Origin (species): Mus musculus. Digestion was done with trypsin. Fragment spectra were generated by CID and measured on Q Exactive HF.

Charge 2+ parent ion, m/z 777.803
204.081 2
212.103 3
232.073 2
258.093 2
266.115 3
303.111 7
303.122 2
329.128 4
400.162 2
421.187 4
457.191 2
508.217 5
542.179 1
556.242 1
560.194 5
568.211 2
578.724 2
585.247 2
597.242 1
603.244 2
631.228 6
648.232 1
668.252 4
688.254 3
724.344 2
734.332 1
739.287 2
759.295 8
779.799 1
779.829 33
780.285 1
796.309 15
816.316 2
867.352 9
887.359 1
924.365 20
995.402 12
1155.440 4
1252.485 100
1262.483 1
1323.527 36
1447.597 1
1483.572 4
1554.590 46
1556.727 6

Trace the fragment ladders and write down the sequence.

The precursor at m/z 777.803 with charge 2+ has a neutral mass of 1553.591 Da.

y ladder, read from the C-terminal end, beginning with water plus a proton (19.018):
y ion 421.187: +402.169 = an open gap
y ion 508.217: +87.030 = S
y ion 668.252: +160.035 = C(+57.02)
y ion 739.287: +71.035 = A
y ion 796.309: +57.022 = G
y ion 867.352: +71.043 = A
y ion 924.365: +57.013 = G
y ion 995.402: +71.037 = A
y ion 1155.440: +160.038 = C(+57.02)
y ion 1252.485: +97.045 = P
y ion 1323.527: +71.042 = A
y ion 1483.572: +160.045 = C(+57.02)
Taking the last y ion from MH+ leaves 71.03 = A

Start at 1.007 (a proton) and follow the b series from the N-terminus:
b2 232.073: +231.066 = maybe A + C(+57.02); order not shown
b3 303.111: +71.038 = A
b4 400.162: +97.051 = P
b5 560.194: +160.032 = C(+57.02)
b6 631.228: +71.034 = A
b7 688.254: +57.026 = G
b8 759.295: +71.041 = A
b9 816.316: +57.021 = G
b10 887.359: +71.043 = A

The steps fix AC(cam)APC(cam)AGAGAC(cam)S<402.169>, where a mass stands for residues that they leave open.

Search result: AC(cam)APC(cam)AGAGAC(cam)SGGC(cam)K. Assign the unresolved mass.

Gap 402.169 -> GGC(cam)K (402.169)
Calculated mass 1553.584 Da; observed 1553.591 Da.

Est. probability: 0.99
Annotated peaks:
421.187 → y4
508.217 → y5 +S
668.252 → y6 +C(cam)
739.287 → y7 +A
796.309 → y8 +G
867.352 → y9 +A
924.365 → y10 +G
995.402 → y11 +A
1155.440 → y12 +C(cam)
1252.485 → y13 +P
1323.527 → y14 +A
1483.572 → y15 +C(cam)
232.073 → b2 +AC(cam)
303.111 → b3 +A
400.162 → b4 +P
560.194 → b5 +C(cam)
631.228 → b6 +A
688.254 → b7 +G
759.295 → b8 +A
816.316 → b9 +G
887.359 → b10 +A
542.179 → b5-H2O
204.081 → a2
1554.590 → p
258.093 → internal PC(cam)
329.128 → internal C(cam)AP